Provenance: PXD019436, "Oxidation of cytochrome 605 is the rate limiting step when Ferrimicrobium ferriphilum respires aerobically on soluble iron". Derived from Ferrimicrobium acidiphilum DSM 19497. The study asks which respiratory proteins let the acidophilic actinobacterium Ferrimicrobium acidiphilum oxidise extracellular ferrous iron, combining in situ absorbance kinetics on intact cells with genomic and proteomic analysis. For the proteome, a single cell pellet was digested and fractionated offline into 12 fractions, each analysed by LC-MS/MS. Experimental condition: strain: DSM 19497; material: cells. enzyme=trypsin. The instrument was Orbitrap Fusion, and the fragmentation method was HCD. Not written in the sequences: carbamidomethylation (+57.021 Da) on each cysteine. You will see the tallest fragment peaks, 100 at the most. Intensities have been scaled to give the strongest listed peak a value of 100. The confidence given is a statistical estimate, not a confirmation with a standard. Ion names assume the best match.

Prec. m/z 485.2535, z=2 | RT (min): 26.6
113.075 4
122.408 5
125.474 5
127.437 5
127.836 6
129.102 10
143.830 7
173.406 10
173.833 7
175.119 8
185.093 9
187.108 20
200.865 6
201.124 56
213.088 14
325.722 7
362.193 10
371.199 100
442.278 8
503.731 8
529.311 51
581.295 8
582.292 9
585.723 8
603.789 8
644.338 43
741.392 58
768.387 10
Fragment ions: 175.119 y1 +R; 442.278 y4 +GPI; 529.311 y5 +S; 644.338 y6 +D; 741.392 y7 +P; 371.199 y7^2; 362.193 y7-H2O^2; 201.124 a2; 185.093 int(PD-CO); 213.088 int(PD)
Sequence: DLPDSGPIR (near certain, 99%)
Molecular formula: C41H68N12O15 | Mass error: -0.3 ppm | Intensity explained: 71% | Cleavages seen: 5 of 8 | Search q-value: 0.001 | Protein: histidine kinase (cheA, A0A0D8FUG2) | Residues: 658-666 | Observed mass: 968.492 Da | Order taken from the database: D1-L2, G6-I8